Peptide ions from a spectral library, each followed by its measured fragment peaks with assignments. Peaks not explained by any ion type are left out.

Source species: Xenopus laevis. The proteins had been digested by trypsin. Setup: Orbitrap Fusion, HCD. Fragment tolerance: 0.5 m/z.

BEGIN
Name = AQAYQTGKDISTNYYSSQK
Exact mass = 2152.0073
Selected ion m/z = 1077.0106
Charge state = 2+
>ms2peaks
135.97 (28) [immonium Y]
147.08 (25) [y1]
200.13 (27) [b2]
253.00 (15) [b3-H2O]
258.10 (30) [y2-NH3]
271.16 (87) [b3]
275.05 (18) [y2]
362.14 (45) [y3]
406.32 (16) [a4]
434.18 (41) [b4]
435.14 (12) [b4 isotope]
449.14 (49) [y4]
450.07 (14) [y4 isotope]
612.40 (27) [y5]
663.30 (21) [b6]
757.36 (12) [y6-H2O]
775.38 (25) [y6]
942.12 (48) [y16 2+]
1058.57 (48) [b10-H2O]
1068.25 (100) [precursor-H2O 2+]
1190.53 (20) [y10]
1305.86 (34) [y11]
1306.84 (11) [y11 isotope]
1490.92 (35) [y13]
1591.77 (30) [y14]
END
Posterior probability: 99%

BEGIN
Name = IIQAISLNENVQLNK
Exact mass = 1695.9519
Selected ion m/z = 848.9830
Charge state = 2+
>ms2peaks
129.09 (27) [y1-H2O]
147.17 (11) [y1]
199.14 (40) [a2]
227.15 (27) [b2]
244.08 (14) [y2-NH3]
261.10 (24) [y2]
355.19 (74) [b3]
356.14 (12) [b3 isotope]
374.21 (17) [y3]
398.22 (12) [a4]
409.33 (9) [b4-NH3]
426.25 (72) [b4]
427.23 (17) [b4 isotope]
484.29 (9) [y4-H2O]
485.32 (13) [y4-NH3]
502.31 (24) [y4]
503.22 (8) [y4 isotope]
539.22 (7) [b5]
601.25 (10) [y5]
608.35 (12) [b6-H2O]
626.19 (8) [b6]
698.36 (8) [y6-NH3]
715.40 (15) [y6]
716.55 (8) [y6 isotope]
940.52 (7) [y8-H2O]
958.45 (44) [y8]
959.41 (22) [y8 isotope]
1071.53 (25) [y9]
1072.60 (14) [y9 isotope]
1141.52 (12) [y10-NH3]
1142.49 (10) [y10-NH3 isotope]
1158.56 (100) [y10]
1159.55 (60) [y10 isotope]
1271.62 (27) [y11]
1342.69 (32) [y12]
1343.66 (30) [y12 isotope]
1453.67 (8) [y13-NH3]
1470.92 (7) [y13]
END
Posterior probability: 99%

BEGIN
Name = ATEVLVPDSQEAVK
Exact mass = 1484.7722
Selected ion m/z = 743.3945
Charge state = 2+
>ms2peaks
129.12 (77) [y1-H2O]
147.16 (14) [y1]
155.02 (17) [b2-H2O]
284.03 (26) [b3-H2O]
317.21 (10) [y3]
383.25 (10) [b4-H2O]
401.14 (23) [b4]
496.20 (13) [b5-H2O]
514.27 (19) [b5]
661.26 (20) [y6]
710.34 (53) [b7]
873.43 (100) [y8]
874.36 (41) [y8 isotope]
894.48 (69) [b9-H2O]
895.45 (42) [b9-H2O isotope]
972.53 (22) [y9]
973.41 (13) [y9 isotope]
1085.45 (16) [y10]
1086.40 (10) [y10 isotope]
1169.68 (13) [b11]
1170.64 (10) [b11 isotope]
END
Posterior probability: 99%